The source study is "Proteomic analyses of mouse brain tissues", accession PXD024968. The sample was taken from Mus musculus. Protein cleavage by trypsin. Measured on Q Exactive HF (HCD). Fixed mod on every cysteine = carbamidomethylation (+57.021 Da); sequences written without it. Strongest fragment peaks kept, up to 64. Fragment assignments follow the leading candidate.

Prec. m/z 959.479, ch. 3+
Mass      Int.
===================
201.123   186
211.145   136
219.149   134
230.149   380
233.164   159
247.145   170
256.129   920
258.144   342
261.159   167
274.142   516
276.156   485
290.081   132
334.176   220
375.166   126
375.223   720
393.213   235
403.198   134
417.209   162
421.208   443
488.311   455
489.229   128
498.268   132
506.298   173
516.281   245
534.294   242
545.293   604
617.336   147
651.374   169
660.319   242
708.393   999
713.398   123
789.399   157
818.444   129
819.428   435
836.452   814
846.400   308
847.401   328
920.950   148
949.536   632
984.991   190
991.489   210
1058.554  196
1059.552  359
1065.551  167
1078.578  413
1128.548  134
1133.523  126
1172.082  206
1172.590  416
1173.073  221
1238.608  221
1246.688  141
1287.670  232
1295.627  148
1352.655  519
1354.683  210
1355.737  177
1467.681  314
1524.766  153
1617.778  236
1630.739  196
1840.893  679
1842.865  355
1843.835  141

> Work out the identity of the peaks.
276.156 is y2 +EK, 375.223 is y3 +V, 488.311 is y4 +I, 651.374 is y5 +Y, 708.393 is y6 +G, 836.452 is y7 +Q, 949.536 is y8 +I, 1078.578 is y9 +E, 1238.608 is y10 +C, 1295.627 is y11 +G, 1352.655 is y12 +G, 1467.681 is y13 +D, 1630.739 is y14 +Y, 1840.893 is y16 +PI, 920.950 is y16++, 984.991 is y17++ +K, 1128.548 is y19++ +WT, 1172.082 is y20++ +S, 274.142 is b3 +SSV, 421.208 is b4 +F, 534.294 is b5 +L, 1246.688 is b11, 1524.766 is b13 +YD, 258.144 is y2-H2O, 818.444 is y7-H2O, 819.428 is y7-NH3, 256.129 is b3-H2O, 403.198 is b4-H2O, 516.281 is b5-H2O, 789.399 is b7-H2O, 393.213 is a4, 506.298 is a5, 211.145 is int PI, 219.149 is int VF-CO, 230.149 is int TK, 233.164 is int FL-CO, 247.145 is int VF, 261.159 is int FL, 290.081 is int CE, 334.176 is int SVF, 375.166 is int SWT, 1172.590 is y20++ isotope

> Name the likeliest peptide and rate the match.
SSVFLSWTKPIYDGGCEIQGYIVEK
Assignment confidence: confident
Likely interfering peptide: ISVGSDADLVIWDPDSVK (2+, m/z 958.48): 201.123 is b2, 545.293 is y5, 660.319 is y6, 846.400 is y7, 1058.554 is y9